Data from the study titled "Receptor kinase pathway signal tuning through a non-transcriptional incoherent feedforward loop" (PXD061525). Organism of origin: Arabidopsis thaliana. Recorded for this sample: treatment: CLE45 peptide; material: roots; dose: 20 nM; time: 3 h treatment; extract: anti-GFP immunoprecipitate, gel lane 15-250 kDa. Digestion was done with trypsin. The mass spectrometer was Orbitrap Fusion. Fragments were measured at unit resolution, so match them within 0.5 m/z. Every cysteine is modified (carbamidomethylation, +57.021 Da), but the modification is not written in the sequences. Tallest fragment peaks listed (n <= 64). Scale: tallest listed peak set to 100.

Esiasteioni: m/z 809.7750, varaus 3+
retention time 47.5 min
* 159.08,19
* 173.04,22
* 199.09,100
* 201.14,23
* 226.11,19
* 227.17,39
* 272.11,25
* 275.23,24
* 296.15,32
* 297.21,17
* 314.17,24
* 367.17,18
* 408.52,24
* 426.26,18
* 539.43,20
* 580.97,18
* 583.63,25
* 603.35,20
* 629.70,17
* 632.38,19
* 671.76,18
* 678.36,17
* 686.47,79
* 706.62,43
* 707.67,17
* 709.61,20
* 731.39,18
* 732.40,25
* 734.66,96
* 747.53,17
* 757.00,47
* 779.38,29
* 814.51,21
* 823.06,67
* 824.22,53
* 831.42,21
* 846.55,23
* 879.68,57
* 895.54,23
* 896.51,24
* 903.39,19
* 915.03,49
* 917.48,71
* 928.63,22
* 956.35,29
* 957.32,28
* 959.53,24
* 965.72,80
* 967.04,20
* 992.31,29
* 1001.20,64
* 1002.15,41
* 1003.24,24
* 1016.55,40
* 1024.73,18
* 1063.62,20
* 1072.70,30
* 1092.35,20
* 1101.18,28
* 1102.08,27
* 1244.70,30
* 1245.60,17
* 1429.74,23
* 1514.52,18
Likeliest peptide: LISIATAINTGQGDLKVENVDQK
Reliability: 99%
Modifications: none
Elemental formula: C104H179N29O37
Precursor error: +0.6 ppm
Residues the ladder does not order: N9-T10, G11-Q12, G13-D14, N19-D21, Q22-K23
Fragment matches: [(199.09, "a2"), (227.17, "b2"), (275.23, "y2"), (296.15, "b3-H2O"), (314.17, "b3"), (583.63, "b12-H2O++"), (603.35, "y5"), (732.40, "y6"), (734.66, "y21+++ or b15++"), (823.06, "y15++"), (831.42, "y7"), (879.68, "y16++"), (915.03, "y17++"), (959.53, "y8"), (965.72, "y18++"), (1001.20, "y19++"), (1072.70, "y9"), (1092.35, "y21-H2O++"), (1101.18, "y21++"), (1244.70, "y11"), (1245.60, "y11 isotope"), (1429.74, "y13")]